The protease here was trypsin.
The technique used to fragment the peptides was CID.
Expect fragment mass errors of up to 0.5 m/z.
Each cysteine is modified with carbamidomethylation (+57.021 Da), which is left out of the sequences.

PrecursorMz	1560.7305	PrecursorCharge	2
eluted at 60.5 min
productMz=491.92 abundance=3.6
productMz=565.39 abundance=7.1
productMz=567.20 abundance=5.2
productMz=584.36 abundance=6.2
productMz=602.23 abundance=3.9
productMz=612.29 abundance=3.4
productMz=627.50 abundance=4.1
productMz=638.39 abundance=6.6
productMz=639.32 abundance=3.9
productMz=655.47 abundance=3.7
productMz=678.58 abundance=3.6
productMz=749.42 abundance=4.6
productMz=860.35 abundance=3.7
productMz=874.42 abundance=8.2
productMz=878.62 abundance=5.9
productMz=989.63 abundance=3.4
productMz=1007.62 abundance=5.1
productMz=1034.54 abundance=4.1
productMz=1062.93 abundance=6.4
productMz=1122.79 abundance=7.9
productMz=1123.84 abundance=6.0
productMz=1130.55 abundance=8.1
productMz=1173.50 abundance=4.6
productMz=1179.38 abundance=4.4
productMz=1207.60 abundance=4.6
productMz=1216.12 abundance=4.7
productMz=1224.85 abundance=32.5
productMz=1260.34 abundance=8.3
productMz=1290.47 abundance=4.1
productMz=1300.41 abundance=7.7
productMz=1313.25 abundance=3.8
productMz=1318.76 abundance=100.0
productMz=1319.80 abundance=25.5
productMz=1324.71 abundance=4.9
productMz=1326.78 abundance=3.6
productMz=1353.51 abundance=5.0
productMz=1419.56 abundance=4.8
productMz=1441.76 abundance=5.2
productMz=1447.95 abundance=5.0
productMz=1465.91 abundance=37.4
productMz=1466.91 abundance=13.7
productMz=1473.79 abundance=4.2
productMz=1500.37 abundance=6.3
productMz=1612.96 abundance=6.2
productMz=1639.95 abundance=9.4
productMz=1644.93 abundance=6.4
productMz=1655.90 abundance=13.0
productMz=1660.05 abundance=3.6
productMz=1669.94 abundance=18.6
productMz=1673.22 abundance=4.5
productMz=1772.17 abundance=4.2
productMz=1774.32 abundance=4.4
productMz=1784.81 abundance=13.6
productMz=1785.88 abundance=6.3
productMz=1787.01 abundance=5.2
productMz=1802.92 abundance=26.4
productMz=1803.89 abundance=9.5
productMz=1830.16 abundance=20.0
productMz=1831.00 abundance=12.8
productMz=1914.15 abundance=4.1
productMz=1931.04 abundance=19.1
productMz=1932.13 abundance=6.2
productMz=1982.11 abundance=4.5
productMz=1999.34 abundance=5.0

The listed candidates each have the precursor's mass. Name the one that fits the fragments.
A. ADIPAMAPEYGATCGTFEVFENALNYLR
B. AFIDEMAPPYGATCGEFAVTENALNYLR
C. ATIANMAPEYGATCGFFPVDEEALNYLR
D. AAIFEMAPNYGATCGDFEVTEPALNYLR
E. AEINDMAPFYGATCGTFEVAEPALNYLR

Which one? C, ATIANMAPEYGATCGFFPVDEEALNYLR. In terms of matched b and y ions, the counts are 6 for A, 6 for B, 19 for C, 4 for D and 4 for E.

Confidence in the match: high, 99%
Fragment annotation: 565.39 -> y4, 678.58 -> y5, 749.42 -> y6, 878.62 -> y7, 1007.62 -> y8, 1122.79 -> y9, 1318.76 -> y11, 1465.91 -> y12, 1612.96 -> y13, 1669.94 -> y14, 1830.16 -> y15, 1931.04 -> y16, 1224.85 -> y21^2, 1260.34 -> y22^2, 1655.90 -> b16, 1802.92 -> b17, 989.63 -> y8-H2O, 1447.95 -> y12-H2O, 584.36 -> b6-H2O, 655.47 -> b7-H2O, 1784.81 -> b17-H2O, 1982.11 -> b19-NH3, 1123.84 -> y9 M+1, 1319.80 -> y11 M+1, 1466.91 -> y12 M+1, 1803.89 -> b17 M+1, 1831.00 -> y15 M+1, 1932.13 -> y16 M+1